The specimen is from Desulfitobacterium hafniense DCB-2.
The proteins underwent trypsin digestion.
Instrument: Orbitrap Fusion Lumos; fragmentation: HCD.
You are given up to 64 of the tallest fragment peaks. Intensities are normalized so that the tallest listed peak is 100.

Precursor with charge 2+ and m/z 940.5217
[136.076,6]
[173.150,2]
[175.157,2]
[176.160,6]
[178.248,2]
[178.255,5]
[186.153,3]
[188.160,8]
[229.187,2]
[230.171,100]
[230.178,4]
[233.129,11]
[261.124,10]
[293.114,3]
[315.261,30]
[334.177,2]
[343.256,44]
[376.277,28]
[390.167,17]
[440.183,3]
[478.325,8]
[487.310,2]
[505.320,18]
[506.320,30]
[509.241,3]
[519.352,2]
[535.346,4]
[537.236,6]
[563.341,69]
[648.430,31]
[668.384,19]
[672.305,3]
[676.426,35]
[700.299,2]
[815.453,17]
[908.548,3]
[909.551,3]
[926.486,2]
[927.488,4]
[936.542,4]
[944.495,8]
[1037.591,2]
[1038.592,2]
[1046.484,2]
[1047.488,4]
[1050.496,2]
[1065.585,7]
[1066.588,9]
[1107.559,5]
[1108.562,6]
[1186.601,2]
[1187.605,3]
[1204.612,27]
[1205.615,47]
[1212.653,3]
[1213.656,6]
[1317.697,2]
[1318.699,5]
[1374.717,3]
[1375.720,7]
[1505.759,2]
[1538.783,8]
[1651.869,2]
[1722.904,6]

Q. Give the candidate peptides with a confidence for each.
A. [+229.1629]-LYGLPYEFYEK[+229.1629] (confident, 99%)

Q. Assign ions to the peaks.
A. 230.171 is intact tag | 563.341 is b3 | 343.256 is b1 | 676.426 is b4 | 648.430 is a4 | 506.320 is b2 | 315.261 is a1 | 376.277 is y1 | 1204.612 is y7 | 668.384 is y3 | 505.320 is y2 | 390.167 is int. PYE | 815.453 is y4 | 233.129 is int. PY-CO | 261.124 is int. PY | 1066.588 is b7 isotope | 944.495 is y5 | 478.325 is a2 | 1375.720 is b9 | 1065.585 is b7 | 537.236 is int. PYEF | 1108.562 is y6 isotope | 136.076 is immonium Y | 1107.559 is y6 | 936.542 is b6 | 535.346 is a3 | 293.114 is int. YE | 1187.605 is y7-H2O isotope | 1212.653 is b8 | 440.183 is int. YEF | 909.551 is a6 isotope | 908.548 is a6 | 1374.717 is y9 | 1186.601 is y7-H2O | 487.310 is y2-H2O | 1038.592 is a7 isotope | 1037.591 is a7 | 926.486 is y5-H2O | 1317.697 is y8 | 700.299 is int. PYEFY | 334.177 is int. YGL

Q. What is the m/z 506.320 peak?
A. mz=506.320; ion=b2; description=the first 2 residues (LY), charge 1+